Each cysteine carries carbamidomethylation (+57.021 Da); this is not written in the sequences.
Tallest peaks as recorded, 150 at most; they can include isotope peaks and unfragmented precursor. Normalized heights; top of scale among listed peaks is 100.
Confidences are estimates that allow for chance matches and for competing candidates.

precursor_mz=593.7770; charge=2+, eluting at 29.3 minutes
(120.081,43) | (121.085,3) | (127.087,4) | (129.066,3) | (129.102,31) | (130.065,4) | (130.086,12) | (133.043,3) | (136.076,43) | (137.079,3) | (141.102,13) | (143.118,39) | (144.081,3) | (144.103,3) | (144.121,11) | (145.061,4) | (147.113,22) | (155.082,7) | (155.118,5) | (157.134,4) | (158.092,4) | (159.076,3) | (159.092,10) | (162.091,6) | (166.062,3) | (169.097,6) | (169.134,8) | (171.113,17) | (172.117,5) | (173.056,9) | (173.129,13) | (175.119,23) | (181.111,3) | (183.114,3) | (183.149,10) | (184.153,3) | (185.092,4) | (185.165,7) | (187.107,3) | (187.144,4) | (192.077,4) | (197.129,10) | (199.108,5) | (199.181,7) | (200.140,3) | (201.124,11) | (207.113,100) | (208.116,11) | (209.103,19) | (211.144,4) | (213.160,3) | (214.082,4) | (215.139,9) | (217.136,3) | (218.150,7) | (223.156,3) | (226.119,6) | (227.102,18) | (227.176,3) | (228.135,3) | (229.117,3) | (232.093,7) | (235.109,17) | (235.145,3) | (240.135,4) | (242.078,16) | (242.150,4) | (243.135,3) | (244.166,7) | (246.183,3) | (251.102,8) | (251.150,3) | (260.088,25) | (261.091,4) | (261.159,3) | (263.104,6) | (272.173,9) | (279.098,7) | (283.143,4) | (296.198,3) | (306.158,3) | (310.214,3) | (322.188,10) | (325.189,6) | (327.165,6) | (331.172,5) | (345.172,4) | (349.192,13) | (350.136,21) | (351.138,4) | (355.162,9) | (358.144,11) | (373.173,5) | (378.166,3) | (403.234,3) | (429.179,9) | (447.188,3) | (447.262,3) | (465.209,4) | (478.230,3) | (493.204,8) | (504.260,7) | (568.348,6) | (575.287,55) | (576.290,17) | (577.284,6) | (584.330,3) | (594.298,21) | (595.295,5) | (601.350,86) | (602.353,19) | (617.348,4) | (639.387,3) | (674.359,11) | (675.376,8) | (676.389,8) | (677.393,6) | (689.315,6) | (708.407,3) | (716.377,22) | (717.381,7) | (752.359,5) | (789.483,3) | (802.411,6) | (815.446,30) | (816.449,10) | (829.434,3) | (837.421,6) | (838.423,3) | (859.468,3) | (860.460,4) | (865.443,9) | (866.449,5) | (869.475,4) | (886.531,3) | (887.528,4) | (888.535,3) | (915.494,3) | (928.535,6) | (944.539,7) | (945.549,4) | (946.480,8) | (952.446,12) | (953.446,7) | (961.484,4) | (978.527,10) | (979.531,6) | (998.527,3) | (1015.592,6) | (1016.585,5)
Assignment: SFDYVPEMAK 99%
Modifications: none; Elemental formula: C54H79N11O17S; Calculated mass: 1185.5376 Da; Error: +1.5 ppm; Matched intensity: 34%; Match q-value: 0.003; Neutral mass: 1185.539 Da
Annotation: [(147.113, "y1"), (218.150, "y2"), (349.192, "y3"), (478.230, "y4"), (575.287, "y5"), (674.359, "y6"), (837.421, "y7"), (952.446, "y8"), (235.109, "b2"), (350.136, "b3"), (129.102, "y1-H2O"), (130.086, "y1-NH3"), (200.140, "y2-H2O"), (201.124, "y2-NH3"), (207.113, "a2"), (358.144, "internal PEM"), (378.166, "internal DYV"), (429.179, "internal PEMA"), (120.081, "imm F"), (136.076, "imm Y"), (121.085, "imm F M+1"), (137.079, "imm Y M+1"), (208.116, "a2 M+1"), (351.138, "b3 M+1"), (576.290, "y5 M+1"), (838.423, "y7 M+1"), (953.446, "y8 M+1")]

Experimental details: Digestion: trypsin. For these measurements the instrument was Q Exactive HF and fragmentation was done by HCD.